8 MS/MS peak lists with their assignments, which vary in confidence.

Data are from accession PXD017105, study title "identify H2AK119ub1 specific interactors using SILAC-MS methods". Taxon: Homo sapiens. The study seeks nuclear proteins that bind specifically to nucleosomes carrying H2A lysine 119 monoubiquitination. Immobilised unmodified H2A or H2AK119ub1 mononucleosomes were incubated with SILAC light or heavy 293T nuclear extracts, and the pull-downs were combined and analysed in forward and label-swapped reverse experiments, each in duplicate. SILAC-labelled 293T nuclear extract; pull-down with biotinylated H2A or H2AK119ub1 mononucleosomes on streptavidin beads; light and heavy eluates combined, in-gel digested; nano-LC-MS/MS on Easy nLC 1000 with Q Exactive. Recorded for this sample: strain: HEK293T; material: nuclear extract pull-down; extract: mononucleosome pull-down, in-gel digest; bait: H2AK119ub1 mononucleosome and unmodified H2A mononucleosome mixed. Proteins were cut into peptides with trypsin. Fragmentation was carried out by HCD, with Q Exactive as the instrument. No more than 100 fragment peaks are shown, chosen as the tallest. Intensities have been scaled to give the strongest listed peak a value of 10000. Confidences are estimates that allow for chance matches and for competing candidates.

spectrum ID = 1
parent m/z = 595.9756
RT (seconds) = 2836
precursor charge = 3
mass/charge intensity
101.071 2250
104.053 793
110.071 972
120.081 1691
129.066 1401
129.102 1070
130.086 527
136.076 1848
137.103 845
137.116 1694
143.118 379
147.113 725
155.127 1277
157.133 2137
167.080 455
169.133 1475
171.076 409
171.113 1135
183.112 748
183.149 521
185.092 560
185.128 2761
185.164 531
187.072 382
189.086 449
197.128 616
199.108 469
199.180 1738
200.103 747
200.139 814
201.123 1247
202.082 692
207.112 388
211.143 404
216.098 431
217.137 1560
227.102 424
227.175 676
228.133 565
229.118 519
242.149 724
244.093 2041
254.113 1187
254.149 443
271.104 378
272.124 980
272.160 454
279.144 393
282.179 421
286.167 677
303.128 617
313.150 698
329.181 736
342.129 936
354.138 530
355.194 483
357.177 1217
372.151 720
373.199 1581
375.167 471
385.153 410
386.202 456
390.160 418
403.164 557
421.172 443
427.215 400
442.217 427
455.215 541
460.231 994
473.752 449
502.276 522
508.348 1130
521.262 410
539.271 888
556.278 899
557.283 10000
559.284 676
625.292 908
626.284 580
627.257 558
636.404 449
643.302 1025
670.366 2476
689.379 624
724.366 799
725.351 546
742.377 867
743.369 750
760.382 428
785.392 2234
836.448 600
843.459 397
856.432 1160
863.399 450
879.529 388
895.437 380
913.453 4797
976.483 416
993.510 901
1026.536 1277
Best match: LASTNSSVLGADLPSSMK[Label:13C(6)15N(2)]
Assignment confidence: firm, 99%
Other contenders: none
Molecular formula: C68[13C]6H128N18[15N]2O28S | Monoisotopic mass: 1784.9070 Da | Precursor mass error: -1.1 ppm | Matched intensity: 61%
Ion assignments: y(1) +K[Label:13C(6)15N(2)] = 155.127, y(2) +M = 286.167, y(3) +S = 373.199, y(4) +S = 460.231, y(5) +P = 557.283, y(5) 2+ = 279.144, y(6) +L = 670.366, y(7) +D = 785.392, y(8) +A = 856.432, y(9) +G = 913.453, y(10) +L = 1026.536, b(2) +LA = 185.128, b(3) +S = 272.160, b(8) = 760.382, y(1)-H2O = 137.116, y(4)-H2O = 442.217, y(5)-H2O = 539.271, y(9)-H2O = 895.437, b(3)-H2O = 254.149, b(4)-H2O = 355.194, b(7)-H2O = 643.302, b(8)-H2O = 742.377, a(2) = 157.133, int(GA-CO) = 101.071, int(GA) = 129.066, int(LG-CO) = 143.118, int(PS-H2O) = 167.080, int(ST-H2O) = 171.076, int(LG) = 171.113, int(LP-CO) = 183.149, int(PS) = 185.092, int(AD) = 187.072, int(ST) = 189.086, int(DL-CO) = 201.123, int(NS) = 202.082, int(LP) = 211.143, int(TN) = 216.098, int(DL) = 229.118, int(LGA) = 242.149, int(GAD) = 244.093, int(PSS-H2O) = 254.113, int(PSS) = 272.124, int(STN) = 303.128, int(LGAD) = 357.177, int(STNS) = 390.160, int(PSSM) = 403.164, imm(M) = 104.053

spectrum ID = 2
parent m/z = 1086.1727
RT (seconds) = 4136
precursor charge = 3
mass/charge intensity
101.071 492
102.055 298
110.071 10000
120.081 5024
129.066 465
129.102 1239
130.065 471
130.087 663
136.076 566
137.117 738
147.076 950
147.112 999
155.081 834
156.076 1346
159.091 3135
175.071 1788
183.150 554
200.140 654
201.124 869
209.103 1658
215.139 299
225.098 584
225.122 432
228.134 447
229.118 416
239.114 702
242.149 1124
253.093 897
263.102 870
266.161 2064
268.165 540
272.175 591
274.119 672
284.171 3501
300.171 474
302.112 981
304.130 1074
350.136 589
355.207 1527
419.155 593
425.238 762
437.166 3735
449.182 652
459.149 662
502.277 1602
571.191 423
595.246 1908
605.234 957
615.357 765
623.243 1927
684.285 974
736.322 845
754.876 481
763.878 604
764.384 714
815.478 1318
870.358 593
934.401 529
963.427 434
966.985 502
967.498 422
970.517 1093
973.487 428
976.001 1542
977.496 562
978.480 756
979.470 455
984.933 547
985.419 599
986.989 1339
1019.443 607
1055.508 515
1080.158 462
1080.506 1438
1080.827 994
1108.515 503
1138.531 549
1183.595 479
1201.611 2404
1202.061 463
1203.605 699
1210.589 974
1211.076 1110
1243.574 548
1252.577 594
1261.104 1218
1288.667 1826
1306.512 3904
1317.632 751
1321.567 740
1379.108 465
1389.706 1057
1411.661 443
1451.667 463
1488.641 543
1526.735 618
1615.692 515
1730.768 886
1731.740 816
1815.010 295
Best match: SSFDWLTGSSTDPLVDHTSPSSDSLLFAHK + a sodium ion in place of a proton (+21.982 Da) (site open)
Assignment confidence: good, 90%
Other contenders: none
Ion assignments: y(1) +K = 147.112, y(2) +H = 284.171, y(3) +A = 355.207, y(4) +F = 502.277, y(5) +L = 615.357, y(7) +SL = 815.478, y(11) = 1201.611, y(12) +S = 1288.667, y(13) +T = 1389.706, y(14) +H = 1526.735, y(14) 2+ = 763.878, y(18) 2+ = 986.989, y(21) 2+ +STD = 1138.531, y(23) 2+ +GS = 1210.589, y(24) 2+ +T = 1261.104, y(25) 2+ +L = 1317.632, b(2) +SS = 175.071, b(4) +FD = 437.166, b(5) +W = 623.243, b(6) +L = 736.322, b(16) = 1730.768, b(17) 2+ +H = 934.401, b(18) 2+ +T = 984.933, b(25) 2+ = 1321.567, b(27) 2+ +LF = 1451.667, y(1)-H2O = 129.102, y(1)-NH3 = 130.087, y(2)-H2O = 266.161, y(11)-H2O = 1183.595, y(14)-H2O 2+ = 754.876, y(18)-NH3 2+ = 978.480, y(23)-NH3 2+ = 1202.061, y(24)-NH3 2+ = 1252.577, b(3)-H2O = 304.130, b(4)-H2O = 419.155, b(5)-H2O = 605.234, b(9)-H2O = 963.427, b(19)-H2O 2+ = 1019.443, a(2) = 147.076, a(5) = 595.246, parent-H2O 3+ = 1080.158, parent-NH3 3+ = 1080.506, int(SL) = 201.124, int(AH) = 209.103, int(LT) = 215.139, int(HT) = 239.114, int(FD) = 263.102, int(WL-CO) = 272.175, int(DW-CO) = 274.119, int(WL) = 300.171, int(DW) = 302.112, int(SFD) = 350.136, int(DPLV) = 425.238, int(FDW) = 449.182, imm(H) = 110.071, imm(F) = 120.081, imm(W) = 159.091, y(14) 2+ iso1 = 764.384

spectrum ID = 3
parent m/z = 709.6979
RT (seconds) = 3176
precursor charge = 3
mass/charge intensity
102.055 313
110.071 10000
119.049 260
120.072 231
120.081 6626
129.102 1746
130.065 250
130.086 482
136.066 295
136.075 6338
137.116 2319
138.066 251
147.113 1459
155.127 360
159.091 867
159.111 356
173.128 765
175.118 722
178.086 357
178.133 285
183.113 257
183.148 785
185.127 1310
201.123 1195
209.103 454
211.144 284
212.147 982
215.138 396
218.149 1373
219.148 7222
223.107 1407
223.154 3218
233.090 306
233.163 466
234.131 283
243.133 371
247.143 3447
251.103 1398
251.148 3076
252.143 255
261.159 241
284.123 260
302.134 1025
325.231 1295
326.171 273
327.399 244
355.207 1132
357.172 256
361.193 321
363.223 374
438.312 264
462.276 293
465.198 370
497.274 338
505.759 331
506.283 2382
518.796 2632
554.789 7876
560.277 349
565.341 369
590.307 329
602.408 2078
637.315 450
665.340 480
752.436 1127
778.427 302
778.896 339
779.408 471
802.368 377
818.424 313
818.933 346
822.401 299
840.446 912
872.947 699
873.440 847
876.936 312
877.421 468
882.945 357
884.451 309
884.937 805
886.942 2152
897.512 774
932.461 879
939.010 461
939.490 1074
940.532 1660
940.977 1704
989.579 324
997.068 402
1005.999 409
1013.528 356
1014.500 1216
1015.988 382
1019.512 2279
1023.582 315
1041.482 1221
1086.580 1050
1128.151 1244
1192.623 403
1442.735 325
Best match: VFLENVIRDAVTYTEHAK with a sodium ion in place of a proton (+21.982 Da); the site is not settled
Assignment confidence: good, 90%
Other contenders: none
Ion assignments: y(1) +K = 147.113, y(2) +A = 218.149, y(3) +H = 355.207, y(9) = 1019.512, y(16) 2+ = 940.977, y(17) 2+ +F = 1014.500, b(2) +VF = 247.143, b(8) 2+ = 497.274, b(9) 2+ +D = 554.789, b(10) 2+ +A = 590.307, b(15) 2+ = 886.942, y(1)-H2O = 129.102, y(1)-NH3 = 130.086, y(2)-NH3 = 201.123, y(11)-NH3 2+ = 637.315, y(16)-NH3 2+ = 932.461, y(17)-NH3 2+ = 1005.999, a(2) = 219.148, int(HA) = 209.103, int(FL-CO) = 233.163, int(FL) = 261.159, imm(E) = 102.055, imm(H) = 110.071, imm(F) = 120.081, imm(Y) = 136.075

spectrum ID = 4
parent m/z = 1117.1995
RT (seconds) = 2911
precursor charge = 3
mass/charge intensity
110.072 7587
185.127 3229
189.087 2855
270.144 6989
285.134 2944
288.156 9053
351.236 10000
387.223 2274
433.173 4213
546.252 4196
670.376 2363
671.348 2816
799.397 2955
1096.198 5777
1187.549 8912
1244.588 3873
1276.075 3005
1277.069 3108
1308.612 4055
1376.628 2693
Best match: TSVVFHQLGTAM[Oxidation]PMSVEEGPEC[Carbamidomethyl]QGPVVDR[Label:13C(6)15N(4)]R[Label:13C(6)15N(4)]
Assignment confidence: speculative, 30%
Other contenders: TSVVFHQLGTAMPM[Oxidation]SVEEGPEC[Carbamidomethyl]QGPVVDR[Label:13C(6)15N(4)]R[Label:13C(6)15N(4)], speculative, 25%
Same sequence; the site is what is uncertain.
Ion assignments (top candidate): y(1) +R[Label:13C(6)15N(4)] = 185.127, y(2) +R[Label:13C(6)15N(4)] = 351.236, b(2) +TS = 189.087, b(3) +V = 288.156, b(4) +V = 387.223, b(6) +FH = 671.348, b(7) +Q = 799.397, b(3)-H2O = 270.144, int(FH) = 285.134, imm(H) = 110.072

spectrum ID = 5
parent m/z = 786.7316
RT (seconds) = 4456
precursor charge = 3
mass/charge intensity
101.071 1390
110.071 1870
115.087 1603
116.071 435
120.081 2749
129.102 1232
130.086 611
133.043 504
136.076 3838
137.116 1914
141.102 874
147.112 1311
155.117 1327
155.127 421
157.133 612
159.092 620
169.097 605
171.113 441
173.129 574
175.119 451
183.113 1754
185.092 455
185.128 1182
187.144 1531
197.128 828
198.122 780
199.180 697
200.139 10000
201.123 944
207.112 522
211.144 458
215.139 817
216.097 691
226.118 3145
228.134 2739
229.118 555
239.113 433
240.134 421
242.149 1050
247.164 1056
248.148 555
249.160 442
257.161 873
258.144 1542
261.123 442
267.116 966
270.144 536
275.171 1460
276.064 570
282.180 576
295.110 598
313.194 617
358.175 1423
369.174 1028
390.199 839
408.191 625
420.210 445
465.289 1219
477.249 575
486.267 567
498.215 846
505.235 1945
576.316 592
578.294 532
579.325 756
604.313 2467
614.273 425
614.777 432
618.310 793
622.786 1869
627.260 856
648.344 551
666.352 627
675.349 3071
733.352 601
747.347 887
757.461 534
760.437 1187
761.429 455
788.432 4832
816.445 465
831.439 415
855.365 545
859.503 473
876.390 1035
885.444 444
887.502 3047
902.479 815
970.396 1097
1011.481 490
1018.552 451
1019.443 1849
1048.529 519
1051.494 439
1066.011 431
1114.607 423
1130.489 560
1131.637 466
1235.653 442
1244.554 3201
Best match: NIPPYFVALVPQE[Methyl]EELDDQK
Assignment confidence: fair, 80%
Other contenders: NIPPYFVALVPQEE[Methyl]ELDDQK, speculative, 5%
Same sequence; the site is what is uncertain.
Ion assignments (top candidate): y(1) +K = 147.112, y(2) +Q = 275.171, y(3) +D = 390.199, y(4) +D = 505.235, y(5) +L = 618.310, y(6) +E = 747.347, y(7) +E = 876.390, y(8) +E[Methyl] = 1019.443, y(10) +PQ = 1244.554, y(10) 2+ = 622.786, b(2) +NI = 228.134, b(7) = 831.439, b(8) +A = 902.479, b(10) +LV = 1114.607, y(1)-H2O = 129.102, y(1)-NH3 = 130.086, y(2)-H2O = 257.161, y(2)-NH3 = 258.144, y(9)-NH3 = 1130.489, y(10)-NH3 2+ = 614.273, b(8)-NH3 = 885.444, a(2) = 200.139, int(PPY) = 358.175, int(PQE[Methyl]) = 369.174, int(PYF) = 408.191, int(PQE[Methyl]E) = 498.215, int(PYFVA) = 578.294, int(PPYFV) = 604.313, int(PQE[Methyl]EE) = 627.260, int(PPYFVA) = 675.349, imm(Q) = 101.071, imm(F) = 120.081, imm(Y) = 136.076, y(10)-NH3 2+ iso1 = 614.777

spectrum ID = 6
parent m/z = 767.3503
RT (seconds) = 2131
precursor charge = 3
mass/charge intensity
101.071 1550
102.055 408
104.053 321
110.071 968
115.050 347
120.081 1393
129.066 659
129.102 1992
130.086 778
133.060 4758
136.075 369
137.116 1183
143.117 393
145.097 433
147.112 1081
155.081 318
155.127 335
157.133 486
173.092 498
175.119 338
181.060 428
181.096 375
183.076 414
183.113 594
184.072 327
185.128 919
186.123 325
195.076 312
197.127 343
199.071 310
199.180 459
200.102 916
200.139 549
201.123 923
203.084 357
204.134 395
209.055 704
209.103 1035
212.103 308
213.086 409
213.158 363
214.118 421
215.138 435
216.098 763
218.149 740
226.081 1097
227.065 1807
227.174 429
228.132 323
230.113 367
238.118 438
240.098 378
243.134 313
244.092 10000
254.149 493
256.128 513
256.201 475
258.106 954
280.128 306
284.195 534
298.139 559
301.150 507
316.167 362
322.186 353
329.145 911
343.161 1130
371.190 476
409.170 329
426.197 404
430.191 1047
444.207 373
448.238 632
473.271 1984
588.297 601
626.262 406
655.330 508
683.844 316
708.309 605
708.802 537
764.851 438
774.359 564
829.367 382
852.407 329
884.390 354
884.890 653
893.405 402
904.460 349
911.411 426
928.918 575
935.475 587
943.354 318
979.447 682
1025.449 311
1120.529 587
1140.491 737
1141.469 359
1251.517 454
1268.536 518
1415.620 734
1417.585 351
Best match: DQVTAQEIFQDNHE[Carbamidomethyl]DGPTAK
Assignment confidence: fair, 70%
Other contenders: none
Ion assignments: y(1) +K = 147.112, y(2) +A = 218.149, y(5) +GPT = 473.271, y(6) +D = 588.297, y(7) +E[Carbamidomethyl] = 774.359, y(8) +H = 911.411, y(10) +DN = 1140.491, y(11) +Q = 1268.536, y(12) +F = 1415.620, y(12) 2+ = 708.309, y(13) 2+ +I = 764.851, y(14) 2+ +E = 829.367, y(15) 2+ +Q = 893.405, y(16) 2+ +A = 928.918, y(17) 2+ +T = 979.447, b(2) +DQ = 244.092, b(3) +V = 343.161, b(4) +T = 444.207, y(1)-H2O = 129.102, y(1)-NH3 = 130.086, y(2)-H2O = 200.139, y(2)-NH3 = 201.123, y(5)-H2O 2+ = 228.132, y(11)-NH3 = 1251.517, y(11)-NH3 2+ = 626.262, y(15)-H2O 2+ = 884.390, y(15)-NH3 2+ = 884.890, b(2)-H2O = 226.081, b(2)-NH3 = 227.065, b(4)-H2O = 426.197, a(2) = 216.098, int(TA-CO) = 145.097, int(GP) = 155.081, int(TA) = 173.092, int(AQ) = 200.102, int(EI-CO) = 215.138, int(QE-CO) = 230.113, int(GPT-H2O) = 238.118, int(QE-H2O) = 240.098, int(EI) = 243.134, int(GPT) = 256.128, int(QE) = 258.106, int(TAQ) = 301.150, int(AQE) = 329.145, int(QEI) = 371.190, int(TAQE) = 430.191, imm(Q) = 101.071, imm(E) = 102.055, imm(H) = 110.071, imm(F) = 120.081

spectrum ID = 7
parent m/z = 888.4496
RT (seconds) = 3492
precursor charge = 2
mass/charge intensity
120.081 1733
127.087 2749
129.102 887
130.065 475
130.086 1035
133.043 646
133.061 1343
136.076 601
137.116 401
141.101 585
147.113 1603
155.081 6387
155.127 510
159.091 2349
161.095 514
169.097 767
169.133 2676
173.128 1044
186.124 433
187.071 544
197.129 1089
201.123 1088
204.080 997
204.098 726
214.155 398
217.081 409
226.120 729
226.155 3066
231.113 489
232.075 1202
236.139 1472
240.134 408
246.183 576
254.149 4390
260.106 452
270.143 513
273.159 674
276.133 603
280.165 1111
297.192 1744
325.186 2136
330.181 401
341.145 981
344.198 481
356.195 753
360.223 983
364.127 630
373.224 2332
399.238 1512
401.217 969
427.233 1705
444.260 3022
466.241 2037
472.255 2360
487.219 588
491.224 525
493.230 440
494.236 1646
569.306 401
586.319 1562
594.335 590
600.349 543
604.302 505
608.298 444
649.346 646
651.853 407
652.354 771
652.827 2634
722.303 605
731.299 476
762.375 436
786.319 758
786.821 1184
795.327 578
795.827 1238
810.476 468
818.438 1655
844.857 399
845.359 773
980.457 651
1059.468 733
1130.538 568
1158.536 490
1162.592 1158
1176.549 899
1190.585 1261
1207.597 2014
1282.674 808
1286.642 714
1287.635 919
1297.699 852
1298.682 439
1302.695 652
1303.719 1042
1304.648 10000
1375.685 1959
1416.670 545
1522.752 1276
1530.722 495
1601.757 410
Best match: GPVFAPPYEPLPENVK and a sodium ion in place of a proton (+21.982 Da), position not fixed by the fragments
Assignment confidence: good, 90%
Other contenders: none
Ion assignments: y(1) +K = 147.113, y(2) +V = 246.183, y(3) +N = 360.223, y(5) +PE = 586.319, y(10) = 1207.597, y(10) 2+ = 604.302, y(11) +P = 1304.648, y(11) 2+ = 652.827, y(12) +A = 1375.685, y(13) +F = 1522.752, b(2) +GP = 155.081, b(3) +V = 254.149, b(4) +F = 401.217, b(5) +A = 472.255, b(6) +P = 569.306, b(11) = 1190.585, b(12) +P = 1287.635, b(13) +E = 1416.670, b(14) +N = 1530.722, y(1)-H2O = 129.102, y(1)-NH3 = 130.086, y(11)-H2O = 1286.642, b(3)-H2O = 236.139, a(2) = 127.087, a(3) = 226.155, a(4) = 373.224, a(5) = 444.260, a(11) = 1162.592, int(AP-CO) = 141.101, int(AP) = 169.097, int(PV-CO) = 169.133, int(PV) = 197.129, int(PEN) = 341.145, int(PVF) = 344.198, imm(F) = 120.081, imm(Y) = 136.076

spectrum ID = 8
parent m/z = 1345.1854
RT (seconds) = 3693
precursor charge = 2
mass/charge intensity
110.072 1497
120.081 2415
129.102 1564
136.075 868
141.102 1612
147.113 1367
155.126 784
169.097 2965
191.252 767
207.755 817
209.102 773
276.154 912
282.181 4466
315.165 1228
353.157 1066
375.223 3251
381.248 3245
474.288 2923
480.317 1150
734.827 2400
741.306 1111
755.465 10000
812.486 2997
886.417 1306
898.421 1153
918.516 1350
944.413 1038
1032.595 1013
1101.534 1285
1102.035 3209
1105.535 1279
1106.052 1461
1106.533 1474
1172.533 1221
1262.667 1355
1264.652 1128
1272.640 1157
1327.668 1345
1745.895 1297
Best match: KE[Carbamidomethyl]EENASVIDSAELQAYPALVVEK
Assignment confidence: speculative, 20%
Other contenders: KEEE[Carbamidomethyl]NASVIDSAELQAYPALVVEK, speculative, 5%; KEE[Carbamidomethyl]ENASVIDSAELQAYPALVVEK, speculative, 5%
Same sequence; the site is what is uncertain.
Ion assignments (top candidate): y(1) +K = 147.113, y(2) +E = 276.154, y(3) +V = 375.223, y(4) +V = 474.288, y(7) +PAL = 755.465, y(8) +Y = 918.516, b(2) +KE[Carbamidomethyl] = 315.165, b(8) = 944.413, b(10) +ID = 1172.533, b(16) 2+ = 886.417, y(1)-H2O = 129.102, y(23)-NH3 2+ = 1272.640, b(6)-NH3 = 741.306, int(PAL) = 282.181, int(PALV) = 381.248, int(PALVV) = 480.317, imm(Y) = 136.075